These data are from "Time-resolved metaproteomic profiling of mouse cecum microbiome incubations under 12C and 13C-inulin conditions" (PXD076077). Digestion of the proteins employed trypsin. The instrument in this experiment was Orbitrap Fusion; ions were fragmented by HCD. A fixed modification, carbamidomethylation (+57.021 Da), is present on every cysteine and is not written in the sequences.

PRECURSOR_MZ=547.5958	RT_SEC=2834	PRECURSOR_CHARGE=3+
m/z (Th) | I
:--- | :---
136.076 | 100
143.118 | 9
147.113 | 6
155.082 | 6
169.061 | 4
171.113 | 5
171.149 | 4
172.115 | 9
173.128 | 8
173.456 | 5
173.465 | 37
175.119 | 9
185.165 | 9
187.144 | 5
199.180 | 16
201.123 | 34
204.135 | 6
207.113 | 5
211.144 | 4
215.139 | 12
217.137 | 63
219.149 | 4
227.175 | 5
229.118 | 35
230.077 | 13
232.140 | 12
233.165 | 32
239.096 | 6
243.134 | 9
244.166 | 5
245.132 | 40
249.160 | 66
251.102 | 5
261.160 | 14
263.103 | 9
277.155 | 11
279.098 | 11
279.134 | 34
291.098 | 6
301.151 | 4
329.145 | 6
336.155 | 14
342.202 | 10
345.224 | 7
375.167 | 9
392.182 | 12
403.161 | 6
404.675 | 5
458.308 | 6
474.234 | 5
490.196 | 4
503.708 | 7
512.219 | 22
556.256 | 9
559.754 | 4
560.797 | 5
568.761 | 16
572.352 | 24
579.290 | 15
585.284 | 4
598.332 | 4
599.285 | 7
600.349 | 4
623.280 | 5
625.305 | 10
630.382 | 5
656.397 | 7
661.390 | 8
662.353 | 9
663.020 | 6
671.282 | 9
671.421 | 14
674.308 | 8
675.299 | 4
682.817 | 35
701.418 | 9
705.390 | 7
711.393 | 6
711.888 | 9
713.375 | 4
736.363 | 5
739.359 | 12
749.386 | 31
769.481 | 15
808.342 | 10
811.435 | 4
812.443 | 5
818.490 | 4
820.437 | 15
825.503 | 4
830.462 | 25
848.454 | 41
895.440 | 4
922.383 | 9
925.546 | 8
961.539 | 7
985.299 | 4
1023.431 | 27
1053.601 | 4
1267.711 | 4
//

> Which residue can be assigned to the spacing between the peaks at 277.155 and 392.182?
Taking the difference yields 115.027, in agreement with aspartate (D), residue mass 115.027.

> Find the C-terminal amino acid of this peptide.
Arginine [R].

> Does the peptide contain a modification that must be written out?
None to report.

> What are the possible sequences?
YLDLITNHDSYMR, very high, 99%

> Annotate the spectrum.
136.076 immonium Y, 249.160 a2, 682.817 y11(2+), 1023.431 y8, 512.219 y8(2+), 568.761 y9(2+), 392.182 b3, 739.359 y12(2+), 277.155 b2, 625.305 y10(2+), 342.202 internal LDL, 808.342 y6, 556.256 y4, 175.119 y1, 922.383 y7, 671.282 y5, 674.308 y11-NH3(2+), 503.708 y8-NH3(2+), 404.675 y6(2+), 559.754 y9-H2O(2+)
Apparently also in the isolation window: MLVSAAEMLK (2+, m/z 546.79): 147.113 y1, 245.132 b2, 662.353 y6, 749.386 y7, 848.454 y8, 961.539 y9